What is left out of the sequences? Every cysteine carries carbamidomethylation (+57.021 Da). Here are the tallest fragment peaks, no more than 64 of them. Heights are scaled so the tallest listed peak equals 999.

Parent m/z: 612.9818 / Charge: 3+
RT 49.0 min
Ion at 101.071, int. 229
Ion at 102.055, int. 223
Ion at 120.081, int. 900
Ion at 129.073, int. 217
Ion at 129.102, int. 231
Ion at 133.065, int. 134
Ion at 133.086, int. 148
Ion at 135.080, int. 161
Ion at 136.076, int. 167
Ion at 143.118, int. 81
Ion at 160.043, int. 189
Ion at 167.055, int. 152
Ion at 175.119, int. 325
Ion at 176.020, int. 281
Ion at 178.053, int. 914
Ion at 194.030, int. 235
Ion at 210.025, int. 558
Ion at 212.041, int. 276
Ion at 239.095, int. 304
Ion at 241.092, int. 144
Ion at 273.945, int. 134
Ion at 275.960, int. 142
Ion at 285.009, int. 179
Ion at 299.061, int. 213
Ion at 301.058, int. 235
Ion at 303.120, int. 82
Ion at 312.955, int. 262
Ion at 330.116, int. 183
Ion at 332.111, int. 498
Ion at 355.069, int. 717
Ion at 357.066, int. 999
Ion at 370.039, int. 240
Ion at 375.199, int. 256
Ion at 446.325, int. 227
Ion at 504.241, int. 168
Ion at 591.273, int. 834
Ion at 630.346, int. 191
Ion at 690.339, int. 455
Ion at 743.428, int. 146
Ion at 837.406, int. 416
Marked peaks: 175.12 y1+ | 375.20 y3+ | 504.24 y4+ | 591.27 y5+ | 690.34 y6+ | 837.41 y7+ | 630.35 b6+ | 743.43 b7+ | 101.07 imm(Q) | 102.06 imm(E) | 120.08 imm(F)
Proposed peptide: DKLSSVLEQFVSEAER, very high
Elemental formula: C79H129N21O29
Monoisotopic mass: 1835.9265 Da
Share of listed intensity explained: 33%
Backbone bonds with an ion: 8 of 15
Precursor neutral mass: 1835.924 Da

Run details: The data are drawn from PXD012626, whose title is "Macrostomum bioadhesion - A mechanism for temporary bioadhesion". This sample is of Macrostomum lignano origin. Cleaved with trypsin. Instrument = Q Exactive; fragmentation = HCD.